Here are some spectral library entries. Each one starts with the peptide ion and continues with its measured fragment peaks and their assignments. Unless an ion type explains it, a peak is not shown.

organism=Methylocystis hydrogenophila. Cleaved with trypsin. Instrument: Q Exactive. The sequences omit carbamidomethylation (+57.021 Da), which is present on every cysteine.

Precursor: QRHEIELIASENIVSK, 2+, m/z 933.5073
m/z: 129.10; Int: 99 [y1-H2O]
m/z: 147.11; Int: 112 [y1]
m/z: 234.14; Int: 357 [y2]
m/z: 268.14; Int: 62 [b2-NH3]
m/z: 285.17; Int: 91 [b2]
m/z: 333.21; Int: 266 [y3]
m/z: 446.30; Int: 88 [y4]
m/z: 510.29; Int: 58 [b8(2+)]
m/z: 545.81; Int: 88 [b9(2+)]
m/z: 551.27; Int: 87 [b4]
m/z: 560.34; Int: 106 [y5]
m/z: 644.84; Int: 110 [b11-H2O(2+)]
m/z: 645.33; Int: 118 [b11-NH3(2+)]
m/z: 653.84; Int: 88 [b11(2+)]
m/z: 664.35; Int: 65 [b5]
m/z: 701.86; Int: 111 [b12-H2O(2+)]
m/z: 702.35; Int: 188 [b12-NH3(2+)]
m/z: 710.86; Int: 528 [b12(2+)]
m/z: 758.90; Int: 121 [b13-NH3(2+)]
m/z: 767.41; Int: 342 [b13(2+)]
m/z: 776.42; Int: 103 [y7]
m/z: 793.40; Int: 100 [b6]
m/z: 816.94; Int: 134 [b14(2+)]
m/z: 847.46; Int: 134 [y8]
m/z: 906.48; Int: 111 [b7]
m/z: 924.50; Int: 450 [precursor-H2O(2+)]
m/z: 925.00; Int: 999 [precursor-NH3(2+)]
m/z: 1019.56; Int: 237 [b8]
m/z: 1073.61; Int: 72 [y10]
m/z: 1090.60; Int: 145 [b9]
m/z: 1306.67; Int: 84 [b11]
m/z: 1420.72; Int: 113 [b12]
m/z: 1505.81; Int: 63 [a13]
m/z: 1533.81; Int: 127 [b13]
m/z: 1632.87; Int: 129 [b14]
Probability: 98%

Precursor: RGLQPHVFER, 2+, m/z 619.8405
m/z: 86.10; Int: 252 [immonium L/I]
m/z: 102.06; Int: 60 [immonium E]
m/z: 110.07; Int: 131 [immonium H]
m/z: 112.09; Int: 85 [immonium R-NH3]
m/z: 120.08; Int: 66 [immonium F]
m/z: 157.11; Int: 156 [y1-H2O]
m/z: 158.09; Int: 34 [y1-NH3]
m/z: 171.11; Int: 34 [int GL]
m/z: 175.12; Int: 787 [y1]
m/z: 345.20; Int: 160 [b6(2+)]
m/z: 394.73; Int: 95 [b7(2+)]
m/z: 434.20; Int: 70 [y3-NH3]
m/z: 455.27; Int: 76 [b4]
m/z: 468.26; Int: 63 [b8(2+)]
m/z: 532.78; Int: 87 [b9(2+)]
m/z: 541.79; Int: 63 [y9(2+)]
m/z: 610.83; Int: 72 [precursor-H2O(2+)]
m/z: 611.33; Int: 999 [precursor-NH3(2+)]
m/z: 689.39; Int: 74 [b6]
m/z: 784.41; Int: 133 [y6]
m/z: 788.45; Int: 77 [b7]
m/z: 1064.56; Int: 248 [b9]
m/z: 1082.57; Int: 191 [y9]
Probability: 95%

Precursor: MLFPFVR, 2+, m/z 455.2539
m/z: 70.07; Int: 75 [immonium P]
m/z: 72.08; Int: 37 [immonium V]
m/z: 86.10; Int: 159 [immonium L/I]
m/z: 104.05; Int: 290 [immonium M]
m/z: 120.08; Int: 322 [immonium F]
m/z: 175.12; Int: 114 [y1]
m/z: 217.14; Int: 999 [a2]
m/z: 245.13; Int: 382 [b2]
m/z: 257.16; Int: 22 [y2-NH3]
m/z: 259.66; Int: 246 [y4(2+)]
m/z: 274.19; Int: 19 [y2]
m/z: 333.19; Int: 69 [y5(2+)]
m/z: 392.20; Int: 36 [b3]
m/z: 404.23; Int: 11 [y3-NH3]
m/z: 421.26; Int: 69 [y3]
m/z: 501.28; Int: 52 [y4-NH3]
m/z: 518.31; Int: 683 [y4]
m/z: 648.36; Int: 42 [y5-NH3]
m/z: 665.38; Int: 498 [y5]
m/z: 778.46; Int: 124 [y6]
Probability: 99%

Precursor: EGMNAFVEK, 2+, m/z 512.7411
m/z: 72.08; Int: 214 [immonium V]
m/z: 84.05; Int: 212 [immonium E-H2O]
m/z: 84.08; Int: 261 [immonium K-NH3]
m/z: 87.06; Int: 80 [immonium N]
m/z: 102.06; Int: 264 [a1]
m/z: 104.05; Int: 999 [immonium M]
m/z: 120.08; Int: 201 [immonium F]
m/z: 129.10; Int: 352 [y1-H2O]
m/z: 130.09; Int: 296 [y1-NH3]
m/z: 147.11; Int: 632 [y1]
m/z: 158.09; Int: 53 [int NA-CO]
m/z: 159.08; Int: 55 [a2]
m/z: 169.06; Int: 221 [b2-H2O]
m/z: 186.09; Int: 69 [int NA]
m/z: 187.07; Int: 201 [b2]
m/z: 219.11; Int: 65 [int AF]
m/z: 219.15; Int: 48 [int FV-CO]
m/z: 229.12; Int: 54 [int VE]
m/z: 246.09; Int: 104 [int MN]
m/z: 247.14; Int: 46 [int FV]
m/z: 258.14; Int: 343 [y2-H2O]
m/z: 276.16; Int: 418 [y2]
m/z: 300.10; Int: 251 [b3-H2O]
m/z: 333.15; Int: 114 [int NAF]
m/z: 375.23; Int: 384 [y3]
m/z: 414.14; Int: 142 [b4-H2O]
m/z: 432.22; Int: 46 [int NAFV]
m/z: 485.18; Int: 406 [b5-H2O]
m/z: 522.29; Int: 365 [y4]
m/z: 593.33; Int: 356 [y5]
m/z: 690.35; Int: 191 [y6-NH3]
m/z: 707.37; Int: 379 [y6]
m/z: 821.39; Int: 44 [y7-NH3]
m/z: 895.43; Int: 74 [y8]
Probability: 99%

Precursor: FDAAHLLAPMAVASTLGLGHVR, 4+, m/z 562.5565
m/z: 171.11; Int: 141 [int AV]
m/z: 175.12; Int: 123 [y1]
m/z: 187.14; Int: 93 [int TL-CO]
m/z: 199.18; Int: 99 [int LL-CO]
m/z: 201.11; Int: 109 [int PM-CO]
m/z: 203.09; Int: 43 [int MA]
m/z: 215.14; Int: 40 [int TL]
m/z: 227.18; Int: 33 [int LL]
m/z: 229.10; Int: 105 [int PM]
m/z: 242.15; Int: 38 [int AVA]
m/z: 263.10; Int: 44 [b2]
m/z: 274.19; Int: 80 [y2]
m/z: 300.14; Int: 150 [int APM]
m/z: 319.69; Int: 87 [y6(2+)]
m/z: 376.23; Int: 45 [y7(2+)]
m/z: 395.17; Int: 31 [int DAAH]
m/z: 399.21; Int: 46 [int PMAV]
m/z: 411.25; Int: 35 [y3]
m/z: 468.27; Int: 369 [y4]
m/z: 468.75; Int: 182 [b9(2+)]
m/z: 505.79; Int: 178 [y10(2+)]
m/z: 514.24; Int: 36 [a5]
m/z: 534.27; Int: 102 [b10(2+)]
m/z: 542.23; Int: 161 [b5]
m/z: 555.33; Int: 33 [y11(2+)]
m/z: 569.79; Int: 41 [b11(2+)]
m/z: 570.29; Int: 45 [b11(2+)+i]
m/z: 581.35; Int: 172 [y5]
m/z: 590.84; Int: 82 [y12(2+)]
m/z: 638.37; Int: 999 [y6]
m/z: 655.32; Int: 228 [b6]
m/z: 704.89; Int: 37 [y14(2+)]
m/z: 751.46; Int: 364 [y7]
m/z: 768.40; Int: 173 [b7]
m/z: 839.44; Int: 575 [b8]
m/z: 852.50; Int: 246 [y8]
m/z: 939.54; Int: 357 [y9]
m/z: 1010.57; Int: 337 [y10]
m/z: 1067.54; Int: 88 [b10]
m/z: 1109.65; Int: 47 [y11]
m/z: 1138.58; Int: 78 [b11]
m/z: 1180.69; Int: 78 [y12]
Probability: 99%